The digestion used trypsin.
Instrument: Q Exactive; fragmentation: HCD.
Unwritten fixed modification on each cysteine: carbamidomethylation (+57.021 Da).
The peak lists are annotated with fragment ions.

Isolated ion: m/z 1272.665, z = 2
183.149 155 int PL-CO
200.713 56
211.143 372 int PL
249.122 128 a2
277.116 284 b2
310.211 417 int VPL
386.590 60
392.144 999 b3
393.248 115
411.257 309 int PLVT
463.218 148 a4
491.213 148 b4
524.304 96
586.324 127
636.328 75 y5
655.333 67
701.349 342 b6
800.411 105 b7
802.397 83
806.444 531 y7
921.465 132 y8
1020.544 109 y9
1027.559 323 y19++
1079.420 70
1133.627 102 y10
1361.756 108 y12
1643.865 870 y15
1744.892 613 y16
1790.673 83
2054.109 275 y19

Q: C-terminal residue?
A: The residue is lysine (K).

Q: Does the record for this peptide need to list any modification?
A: None to report.

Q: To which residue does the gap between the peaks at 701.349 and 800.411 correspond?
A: The separation is 99.062, consistent with valine (V) at residue mass 99.068.

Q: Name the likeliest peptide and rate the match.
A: FEDVPLVTPNADLLVDGLNFEVK - 0.99

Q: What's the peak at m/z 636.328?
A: That's y5 at m/z 636.328, in other words the last 5 residues (NFEVK), charge 1+.

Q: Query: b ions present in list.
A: b2, b3, b4, b6 and b7.